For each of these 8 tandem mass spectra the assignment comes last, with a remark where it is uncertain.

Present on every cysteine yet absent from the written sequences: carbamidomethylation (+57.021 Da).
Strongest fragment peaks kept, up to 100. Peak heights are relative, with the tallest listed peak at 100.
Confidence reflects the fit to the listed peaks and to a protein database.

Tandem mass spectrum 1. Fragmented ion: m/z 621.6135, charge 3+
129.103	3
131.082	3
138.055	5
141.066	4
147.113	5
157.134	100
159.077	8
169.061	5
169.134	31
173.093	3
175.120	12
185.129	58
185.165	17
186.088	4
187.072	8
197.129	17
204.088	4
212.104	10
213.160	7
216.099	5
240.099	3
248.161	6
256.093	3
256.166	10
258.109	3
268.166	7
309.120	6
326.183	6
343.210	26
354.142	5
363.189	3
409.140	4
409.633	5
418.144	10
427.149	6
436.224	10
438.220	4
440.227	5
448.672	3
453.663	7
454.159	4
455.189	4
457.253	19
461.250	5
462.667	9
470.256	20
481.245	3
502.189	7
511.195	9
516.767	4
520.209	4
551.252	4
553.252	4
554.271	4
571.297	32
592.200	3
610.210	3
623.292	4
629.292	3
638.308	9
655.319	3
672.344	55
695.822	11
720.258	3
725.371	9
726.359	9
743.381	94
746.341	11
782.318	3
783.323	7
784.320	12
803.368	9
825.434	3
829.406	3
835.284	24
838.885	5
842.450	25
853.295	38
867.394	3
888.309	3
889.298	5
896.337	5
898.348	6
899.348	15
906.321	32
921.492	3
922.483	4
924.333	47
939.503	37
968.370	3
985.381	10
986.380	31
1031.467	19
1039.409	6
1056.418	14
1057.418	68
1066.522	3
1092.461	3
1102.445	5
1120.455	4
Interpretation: EGANTDQDAPVATNNPAR + a sodium ion in place of a proton (+21.982 Da) (site open) [90%]
Protein match: Sialic acid-binding Ig-like lectin 9 (SIGLEC9, Q9Y336)
Species: Homo sapiens
Identified fragments:
mz,ion
159.077,a_2
169.061,b_2-H2O
169.134,internal-PV-CO
173.093,internal-AT
175.120,y_1
186.088,internal-AN
187.072,b_2
197.129,internal-PV
212.104,internal-NP
216.099,internal-NT
240.099,b_3-H2O
258.109,b_3
268.166,internal-APV
326.183,y_3-NH3
343.210,y_3
354.142,b_4-H2O
363.189,y_7-H2O++
440.227,y_4-NH3
455.189,b_5-H2O
457.253,y_4
461.250,y_9-H2O++
470.256,y_9++
554.271,y_5-NH3
571.297,y_5
638.308,y_12++
655.319,y_6-NH3
672.344,y_6
695.822,y_13++
725.371,y_7-H2O
726.359,y_7-NH3
743.381,y_7
746.341,y_14++
803.368,y_15++
835.284,b_8-H2O
838.885,y_16++
842.450,y_8
853.295,b_8
867.394,y_17++
896.337,a_9
906.321,b_9-H2O
921.492,y_9-H2O
922.483,y_9-NH3
924.333,b_9
939.503,y_9
1092.461,a_11
1102.445,b_11-H2O
1120.455,b_11

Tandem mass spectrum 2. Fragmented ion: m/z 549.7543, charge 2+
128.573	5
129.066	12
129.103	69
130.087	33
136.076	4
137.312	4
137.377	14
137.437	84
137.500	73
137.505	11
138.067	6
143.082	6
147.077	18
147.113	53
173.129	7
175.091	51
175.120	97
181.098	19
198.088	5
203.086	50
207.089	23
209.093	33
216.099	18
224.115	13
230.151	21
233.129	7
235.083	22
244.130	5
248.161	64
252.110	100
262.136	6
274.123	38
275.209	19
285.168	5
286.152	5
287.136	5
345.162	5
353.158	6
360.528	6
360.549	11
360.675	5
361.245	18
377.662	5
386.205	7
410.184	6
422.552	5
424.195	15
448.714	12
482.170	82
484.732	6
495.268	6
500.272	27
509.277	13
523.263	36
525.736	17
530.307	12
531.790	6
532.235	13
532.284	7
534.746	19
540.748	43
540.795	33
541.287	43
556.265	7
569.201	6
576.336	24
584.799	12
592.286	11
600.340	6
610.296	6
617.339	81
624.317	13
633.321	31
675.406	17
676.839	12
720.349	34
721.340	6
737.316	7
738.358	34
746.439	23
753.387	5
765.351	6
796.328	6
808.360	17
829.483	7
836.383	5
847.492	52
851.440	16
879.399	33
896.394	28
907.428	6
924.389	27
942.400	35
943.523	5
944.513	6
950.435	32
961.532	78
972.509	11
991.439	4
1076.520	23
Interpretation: MAAADSVQQR plus a sodium ion in place of a proton (+21.982 Da), site not determined [90%]
Protein match: Serine/arginine repetitive matrix protein 1 (SRRM1, Q8IYB3)
Species: Homo sapiens
Identified fragments:
mz,ion
175.091,a_2
175.120,y_1
203.086,b_2
274.123,b_3
285.168,y_2-H2O
286.152,y_2-NH3
345.162,b_4
448.714,y_8++
482.170,b_5
530.307,y_4
540.748,prec-H2O++
569.201,b_6
617.339,y_5
737.316,y_6-NH3
796.328,b_8
808.360,y_7-NH3
879.399,y_8-NH3
896.394,a_9
924.389,b_9
950.435,y_9-NH3

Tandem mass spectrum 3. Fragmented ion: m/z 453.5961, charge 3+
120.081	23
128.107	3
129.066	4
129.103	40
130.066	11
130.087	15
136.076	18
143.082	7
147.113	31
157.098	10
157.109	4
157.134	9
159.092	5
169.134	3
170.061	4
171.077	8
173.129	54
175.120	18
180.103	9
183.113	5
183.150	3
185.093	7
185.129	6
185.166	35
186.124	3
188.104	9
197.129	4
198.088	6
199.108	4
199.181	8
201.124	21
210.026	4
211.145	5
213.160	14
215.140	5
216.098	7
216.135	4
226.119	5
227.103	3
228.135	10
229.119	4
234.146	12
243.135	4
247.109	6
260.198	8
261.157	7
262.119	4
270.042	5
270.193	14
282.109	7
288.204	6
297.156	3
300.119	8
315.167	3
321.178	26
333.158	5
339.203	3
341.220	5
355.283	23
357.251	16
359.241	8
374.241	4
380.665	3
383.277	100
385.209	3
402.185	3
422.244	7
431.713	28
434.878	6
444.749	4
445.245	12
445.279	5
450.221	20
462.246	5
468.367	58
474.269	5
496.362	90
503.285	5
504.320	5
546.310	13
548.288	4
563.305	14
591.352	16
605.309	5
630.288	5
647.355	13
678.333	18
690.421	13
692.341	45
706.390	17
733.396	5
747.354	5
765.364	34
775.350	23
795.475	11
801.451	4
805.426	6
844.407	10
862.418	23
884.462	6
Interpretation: RILIPSDIESSK as its M+1 isotope [99%]
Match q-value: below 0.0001
Protein match: NK-tumor recognition protein (NKTR, P30414)
Species: Homo sapiens
Identified fragments:
mz,ion
129.103,y_1-H2O
130.087,y_1-NH3
147.113,y_1
216.135,y_2-H2O
234.146,y_2
270.193,b_2
282.109,internal-PSD-H2O
288.204,b_5-H2O++
300.119,internal-PSD
321.178,y_3
355.283,a_3
383.277,b_3
431.713,y_8++
450.221,y_4
468.367,a_4
496.362,b_4
563.305,y_5
678.333,y_6
747.354,y_7-H2O
765.364,y_7
795.475,b_7
844.407,y_8-H2O
862.418,y_8

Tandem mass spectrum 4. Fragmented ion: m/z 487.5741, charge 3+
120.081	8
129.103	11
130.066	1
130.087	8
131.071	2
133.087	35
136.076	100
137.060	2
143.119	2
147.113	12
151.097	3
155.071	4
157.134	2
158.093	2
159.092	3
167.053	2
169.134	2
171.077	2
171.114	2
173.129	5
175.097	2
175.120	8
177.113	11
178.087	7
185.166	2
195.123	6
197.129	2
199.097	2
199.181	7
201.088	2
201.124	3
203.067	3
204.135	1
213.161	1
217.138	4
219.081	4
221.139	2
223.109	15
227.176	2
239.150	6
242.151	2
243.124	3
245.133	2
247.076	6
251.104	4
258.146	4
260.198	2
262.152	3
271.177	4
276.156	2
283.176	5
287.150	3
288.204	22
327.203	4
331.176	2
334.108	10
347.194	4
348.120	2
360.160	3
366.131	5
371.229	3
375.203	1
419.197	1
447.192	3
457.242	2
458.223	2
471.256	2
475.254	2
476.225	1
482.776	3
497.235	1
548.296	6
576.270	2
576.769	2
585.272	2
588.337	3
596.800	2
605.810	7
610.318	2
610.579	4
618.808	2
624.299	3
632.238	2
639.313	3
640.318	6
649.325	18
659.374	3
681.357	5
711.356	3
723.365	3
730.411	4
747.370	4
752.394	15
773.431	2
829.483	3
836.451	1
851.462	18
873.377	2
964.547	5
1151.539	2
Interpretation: no confident match

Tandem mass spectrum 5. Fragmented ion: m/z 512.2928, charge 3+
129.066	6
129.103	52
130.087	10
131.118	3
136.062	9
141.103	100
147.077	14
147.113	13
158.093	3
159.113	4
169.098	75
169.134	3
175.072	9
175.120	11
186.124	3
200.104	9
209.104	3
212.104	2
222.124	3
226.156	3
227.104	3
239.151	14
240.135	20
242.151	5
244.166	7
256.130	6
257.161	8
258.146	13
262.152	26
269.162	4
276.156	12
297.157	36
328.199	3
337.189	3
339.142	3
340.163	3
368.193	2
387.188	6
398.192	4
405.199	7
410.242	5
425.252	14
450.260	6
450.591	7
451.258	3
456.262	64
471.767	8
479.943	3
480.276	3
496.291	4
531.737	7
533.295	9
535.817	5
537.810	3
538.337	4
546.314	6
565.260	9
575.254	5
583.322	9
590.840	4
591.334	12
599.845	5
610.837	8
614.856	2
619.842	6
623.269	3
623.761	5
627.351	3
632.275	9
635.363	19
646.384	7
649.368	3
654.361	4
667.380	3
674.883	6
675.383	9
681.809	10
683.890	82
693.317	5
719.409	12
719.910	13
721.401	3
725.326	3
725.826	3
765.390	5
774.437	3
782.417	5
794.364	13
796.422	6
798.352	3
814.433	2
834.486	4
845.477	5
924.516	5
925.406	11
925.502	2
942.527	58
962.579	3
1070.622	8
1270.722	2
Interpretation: PAPAQKPAQLKEEK [99%]
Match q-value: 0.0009
Identified fragments:
mz,ion
129.103,y_1-H2O
130.087,y_1-NH3
141.103,a_2
147.113,y_1
169.098,b_2
200.104,internal-AQ
226.156,internal-KP
240.135,internal-APA
242.151,internal-QL
257.161,internal-QK
258.146,y_2-H2O
276.156,y_2
297.157,internal-PAQ
328.199,internal-AQK
337.189,b_4
368.193,internal-APAQ
387.188,y_3-H2O
405.199,y_3
410.242,internal-PAQL
425.252,internal-PAQK
456.262,y_12+++
471.767,y_8++
479.943,y_13+++
480.276,y_13+++ 13C
533.295,y_4
535.817,y_9++
538.337,internal-PAQLK
590.840,y_10-H2O++
591.334,y_10-NH3++
599.845,y_10++
635.363,y_11++
646.384,y_5
667.380,internal-PAQLKE
674.883,y_12-H2O++
675.383,y_12-NH3++
683.890,y_12++
719.409,y_13++
719.910,y_13++ 13C
774.437,y_6
845.477,y_7
924.516,y_8-H2O
925.502,y_8-NH3
942.527,y_8
1070.622,y_9

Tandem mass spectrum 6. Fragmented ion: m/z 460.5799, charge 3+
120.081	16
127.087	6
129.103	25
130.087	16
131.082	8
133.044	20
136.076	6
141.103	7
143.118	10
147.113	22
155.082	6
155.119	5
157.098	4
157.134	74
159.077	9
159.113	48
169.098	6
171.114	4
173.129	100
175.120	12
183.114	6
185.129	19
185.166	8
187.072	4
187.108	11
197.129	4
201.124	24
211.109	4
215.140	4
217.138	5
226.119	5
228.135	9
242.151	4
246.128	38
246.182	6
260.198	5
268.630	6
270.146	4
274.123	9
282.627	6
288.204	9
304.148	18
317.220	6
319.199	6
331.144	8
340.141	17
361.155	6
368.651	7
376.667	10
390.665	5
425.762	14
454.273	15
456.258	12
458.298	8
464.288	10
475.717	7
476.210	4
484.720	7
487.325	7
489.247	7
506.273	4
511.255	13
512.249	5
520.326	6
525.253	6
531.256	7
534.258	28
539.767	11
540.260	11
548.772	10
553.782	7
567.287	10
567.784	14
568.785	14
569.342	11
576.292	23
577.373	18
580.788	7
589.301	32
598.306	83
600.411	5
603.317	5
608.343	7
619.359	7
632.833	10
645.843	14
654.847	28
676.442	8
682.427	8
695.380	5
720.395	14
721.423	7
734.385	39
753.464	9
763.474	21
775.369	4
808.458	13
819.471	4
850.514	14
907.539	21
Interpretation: ALVQNDTLLQVK + a calcium ion in place of two protons (+37.947 Da) (site open) [90%]
Protein match: Histone H1.10 (H1-10, Q92522)
Species: Homo sapiens
Identified fragments:
mz,ion
129.103,y_1-H2O
130.087,y_1-NH3
147.113,y_1
157.134,a_2
185.129,b_2
246.182,y_2
487.325,y_4
539.767,y_9-H2O++
540.260,y_9-NH3++
548.772,y_9++
589.301,y_10-H2O++
598.306,y_10++
600.411,y_5
645.843,y_11-H2O++
654.847,y_11++

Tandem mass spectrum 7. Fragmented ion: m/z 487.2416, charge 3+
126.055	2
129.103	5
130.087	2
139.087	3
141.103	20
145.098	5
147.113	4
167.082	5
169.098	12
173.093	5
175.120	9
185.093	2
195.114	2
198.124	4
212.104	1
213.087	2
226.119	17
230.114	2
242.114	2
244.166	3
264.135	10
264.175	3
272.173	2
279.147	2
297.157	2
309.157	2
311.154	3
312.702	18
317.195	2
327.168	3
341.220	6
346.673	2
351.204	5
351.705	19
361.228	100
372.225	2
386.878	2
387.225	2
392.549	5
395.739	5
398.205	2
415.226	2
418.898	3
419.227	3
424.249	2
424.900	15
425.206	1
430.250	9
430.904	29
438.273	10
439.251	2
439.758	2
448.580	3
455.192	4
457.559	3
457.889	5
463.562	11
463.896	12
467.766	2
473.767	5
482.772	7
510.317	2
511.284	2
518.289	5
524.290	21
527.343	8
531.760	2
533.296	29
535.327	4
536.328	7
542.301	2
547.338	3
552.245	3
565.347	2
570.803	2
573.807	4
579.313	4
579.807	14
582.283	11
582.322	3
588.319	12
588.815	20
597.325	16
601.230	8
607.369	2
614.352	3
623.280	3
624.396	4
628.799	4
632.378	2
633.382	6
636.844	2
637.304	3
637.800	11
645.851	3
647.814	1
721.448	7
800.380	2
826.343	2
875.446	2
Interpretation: APQTSSS(ph)PPPVRR [95%]
Protein match: Serine/arginine repetitive matrix protein 1 (SRRM1, Q8IYB3)
Species: Homo sapiens
Identified fragments:
mz,ion
141.103,a_2
169.098,b_2
175.120,y_1
195.114,internal-PP
198.124,internal-PQ-CO
212.104,internal-QT-H2O
226.119,internal-PQ
230.114,internal-QT
264.175,y_4++
279.147,b_3-H2O
297.157,b_3
309.157,internal-PQT-H2O
312.702,y_5++
327.168,internal-PQT
361.228,y_6++
395.739,y_7-H3PO4++
398.205,b_4
439.251,y_8-H3PO4++
463.562,y_12+++
463.896,y_12+++ 13C
482.772,y_9-H3PO4++
510.317,y_4-NH3
527.343,y_4
531.760,y_9++
533.296,y_10-H3PO4++
547.338,internal-PPPVR
582.283,y_10++
597.325,y_11-H3PO4++
607.369,y_5-NH3
624.396,y_5
637.304,y_11-H2O++
637.800,y_11-NH3++
645.851,y_12-H3PO4++
721.448,y_6

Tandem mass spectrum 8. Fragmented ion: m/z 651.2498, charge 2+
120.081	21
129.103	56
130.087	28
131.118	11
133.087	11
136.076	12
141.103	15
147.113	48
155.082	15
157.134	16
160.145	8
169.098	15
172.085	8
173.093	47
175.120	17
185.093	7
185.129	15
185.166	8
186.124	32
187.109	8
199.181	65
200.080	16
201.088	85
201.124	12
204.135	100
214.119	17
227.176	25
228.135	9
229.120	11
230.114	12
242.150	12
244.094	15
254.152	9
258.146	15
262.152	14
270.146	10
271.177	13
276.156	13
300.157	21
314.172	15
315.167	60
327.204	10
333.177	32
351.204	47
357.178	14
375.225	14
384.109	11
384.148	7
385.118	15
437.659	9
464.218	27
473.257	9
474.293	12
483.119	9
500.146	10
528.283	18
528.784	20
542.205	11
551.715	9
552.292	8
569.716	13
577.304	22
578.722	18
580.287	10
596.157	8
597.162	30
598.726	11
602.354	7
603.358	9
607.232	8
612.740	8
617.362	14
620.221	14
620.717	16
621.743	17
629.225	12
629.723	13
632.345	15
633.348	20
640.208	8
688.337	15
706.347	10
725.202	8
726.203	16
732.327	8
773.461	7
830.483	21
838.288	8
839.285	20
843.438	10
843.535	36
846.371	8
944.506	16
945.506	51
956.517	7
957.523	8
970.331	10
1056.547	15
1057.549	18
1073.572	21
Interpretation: AELDNELMEGK + an iron(III) ion in place of three protons (+52.911 Da) (site open) [90%]
Protein match: Serine/threonine-protein kinase PRP4 homolog (PRP4K, Q13523)
Species: Homo sapiens
Identified fragments:
mz,ion
129.103,y_1-H2O
130.087,y_1-NH3
147.113,y_1
173.093,a_2
186.124,y_2-H2O
187.109,y_2-NH3
201.088,b_2
204.135,y_2
314.172,b_3
315.167,y_3-H2O
333.177,y_3
357.178,internal-NEL
464.218,y_4
542.205,y_9-H2O++
577.304,y_5
596.157,b_5
688.337,y_6-H2O
706.347,y_6
725.202,b_6
838.288,b_7

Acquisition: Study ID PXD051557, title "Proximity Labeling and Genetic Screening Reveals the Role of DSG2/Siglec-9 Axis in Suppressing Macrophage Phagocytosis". Sample: Homo sapiens. Conditions of this sample: strain: A375 melanoma cell line; material: cells; extract: streptavidin enrichment of biotinylated proteins. Enzyme used for proteolysis: trypsin. Which instrument and fragmentation? Q Exactive and HCD.